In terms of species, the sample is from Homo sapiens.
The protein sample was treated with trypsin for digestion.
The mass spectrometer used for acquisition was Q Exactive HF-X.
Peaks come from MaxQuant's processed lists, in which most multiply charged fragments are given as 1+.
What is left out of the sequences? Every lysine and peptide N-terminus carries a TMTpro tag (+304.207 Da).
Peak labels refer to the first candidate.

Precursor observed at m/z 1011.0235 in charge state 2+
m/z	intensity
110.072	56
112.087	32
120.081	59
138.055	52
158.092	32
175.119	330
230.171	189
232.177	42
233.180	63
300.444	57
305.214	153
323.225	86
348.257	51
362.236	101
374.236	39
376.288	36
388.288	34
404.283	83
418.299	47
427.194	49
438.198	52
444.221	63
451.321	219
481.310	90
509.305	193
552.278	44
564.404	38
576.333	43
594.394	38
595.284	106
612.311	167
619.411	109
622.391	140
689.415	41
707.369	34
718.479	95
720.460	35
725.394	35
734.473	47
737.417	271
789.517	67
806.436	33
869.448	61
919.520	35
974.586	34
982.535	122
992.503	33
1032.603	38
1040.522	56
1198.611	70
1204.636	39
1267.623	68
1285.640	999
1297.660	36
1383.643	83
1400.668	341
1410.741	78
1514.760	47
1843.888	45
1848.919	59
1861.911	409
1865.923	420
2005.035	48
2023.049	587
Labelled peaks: y1+ +R = 175.12, y4+ +GPD = 444.22, y6+ +PA = 612.31, y7+ +L = 725.39, y9+ +SG = 869.45, y10+ +L = 982.54, y12+ +SE = 1198.61, y13+ +S = 1285.64, b1+ +G = 362.24, b2+ +F = 509.31, b3+ +L = 622.39, y1-NH3+ = 158.09, y4-NH3+ = 427.19, y6-NH3+ = 595.28, y13-H2O+ = 1267.62, b5-NH3+ = 806.44, a2+ = 481.31, a3+ = 594.39, internal PAGPD = 438.20, imm R-NH3 = 112.09, imm F = 120.08, cleaved tag = 305.21
Likeliest peptide: GFLNSSELSGLPAGPDR 90%
Mods: only the fixed ones
Molecular formula: C82[13C]7H142N22[15N]2O29
Matched intensity: 41%
Bond coverage: 11 of 16
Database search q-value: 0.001
Species: Homo sapiens